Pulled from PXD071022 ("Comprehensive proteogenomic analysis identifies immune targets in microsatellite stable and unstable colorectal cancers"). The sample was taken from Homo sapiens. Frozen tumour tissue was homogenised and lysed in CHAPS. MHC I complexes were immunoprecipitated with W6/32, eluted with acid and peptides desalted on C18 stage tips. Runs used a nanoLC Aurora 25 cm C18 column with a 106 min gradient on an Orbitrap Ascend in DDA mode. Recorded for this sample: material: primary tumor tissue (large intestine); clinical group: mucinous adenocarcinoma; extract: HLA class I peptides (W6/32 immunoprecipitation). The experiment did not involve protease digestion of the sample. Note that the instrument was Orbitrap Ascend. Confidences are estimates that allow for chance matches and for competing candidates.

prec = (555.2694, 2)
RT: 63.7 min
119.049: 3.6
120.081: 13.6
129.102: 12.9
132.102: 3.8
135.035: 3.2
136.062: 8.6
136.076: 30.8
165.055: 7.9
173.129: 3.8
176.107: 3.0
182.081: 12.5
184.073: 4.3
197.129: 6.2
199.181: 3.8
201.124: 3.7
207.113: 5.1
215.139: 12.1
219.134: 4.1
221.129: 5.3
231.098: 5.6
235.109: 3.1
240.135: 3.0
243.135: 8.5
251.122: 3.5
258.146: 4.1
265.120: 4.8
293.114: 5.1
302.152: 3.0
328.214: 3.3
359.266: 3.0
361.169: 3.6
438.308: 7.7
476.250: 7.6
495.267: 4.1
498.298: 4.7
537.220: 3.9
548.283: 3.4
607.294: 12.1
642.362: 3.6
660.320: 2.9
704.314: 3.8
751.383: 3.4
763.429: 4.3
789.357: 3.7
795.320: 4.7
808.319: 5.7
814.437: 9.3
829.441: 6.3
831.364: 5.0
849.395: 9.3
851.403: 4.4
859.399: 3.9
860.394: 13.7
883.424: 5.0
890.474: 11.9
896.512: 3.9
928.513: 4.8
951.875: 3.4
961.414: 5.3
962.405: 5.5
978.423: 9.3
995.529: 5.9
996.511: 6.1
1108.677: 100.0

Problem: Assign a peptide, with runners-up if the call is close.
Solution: KEAFMNQEI - confident

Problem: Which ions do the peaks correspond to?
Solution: 120.08 F immonium, 132.10 y1+, 240.14 b2-H2O+, 243.14 y2-H2O+, 258.15 b2+, 361.17 b6++, 476.25 b4+, 607.29 b5+, 704.31 b6-NH3+, 849.40 b7+, 961.41 b8-NH3+, 978.42 b8+